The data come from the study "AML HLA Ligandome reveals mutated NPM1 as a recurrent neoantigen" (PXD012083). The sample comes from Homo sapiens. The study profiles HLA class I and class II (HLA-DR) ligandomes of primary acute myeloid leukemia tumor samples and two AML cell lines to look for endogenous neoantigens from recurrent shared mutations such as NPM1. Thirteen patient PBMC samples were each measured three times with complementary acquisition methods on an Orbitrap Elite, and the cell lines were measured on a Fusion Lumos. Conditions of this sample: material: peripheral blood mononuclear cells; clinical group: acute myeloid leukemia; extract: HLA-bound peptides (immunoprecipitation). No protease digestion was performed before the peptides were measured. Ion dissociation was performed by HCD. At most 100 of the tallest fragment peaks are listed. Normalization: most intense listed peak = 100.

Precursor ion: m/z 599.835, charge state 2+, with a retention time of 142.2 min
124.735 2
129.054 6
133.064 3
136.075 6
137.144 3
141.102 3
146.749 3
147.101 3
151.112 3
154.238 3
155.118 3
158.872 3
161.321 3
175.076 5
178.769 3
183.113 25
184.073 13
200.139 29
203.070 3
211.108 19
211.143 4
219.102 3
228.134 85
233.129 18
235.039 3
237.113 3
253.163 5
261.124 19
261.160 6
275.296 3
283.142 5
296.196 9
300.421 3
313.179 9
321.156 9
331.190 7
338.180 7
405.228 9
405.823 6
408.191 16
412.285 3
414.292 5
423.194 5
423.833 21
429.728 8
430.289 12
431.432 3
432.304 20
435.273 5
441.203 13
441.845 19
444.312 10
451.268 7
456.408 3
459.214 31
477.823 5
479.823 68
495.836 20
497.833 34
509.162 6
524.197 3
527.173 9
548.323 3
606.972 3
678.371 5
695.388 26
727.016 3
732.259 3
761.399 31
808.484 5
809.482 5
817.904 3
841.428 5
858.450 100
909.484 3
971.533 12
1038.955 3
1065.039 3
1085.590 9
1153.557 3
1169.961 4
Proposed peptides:
1. LNLPYFLRY	firm
Mods: none; Monoisotopic mass: 1197.6546 Da; Bond coverage: 6 of 8; Protein: E3 ubiquitin-protein ligase UBR4 (UBR4, Q5T4S7); Position in protein: 261-269; Organism: Homo sapiens; Measured neutral mass: 1197.655 Da; Residues whose order the peaks leave open: Y5-F6, R8-Y9
Fragment assignments:
- imm(Y), 136.075
- a2, 200.139
- b2-NH3, 211.108
- b2, 228.134
- y2-NH3, 321.156
- y2, 338.180
- internal PYF, 408.191
- y6++, 429.728
- y3, 451.268
- y5, 761.399
- y6-NH3, 841.428
- y6, 858.450
- y7, 971.533
- y8, 1085.590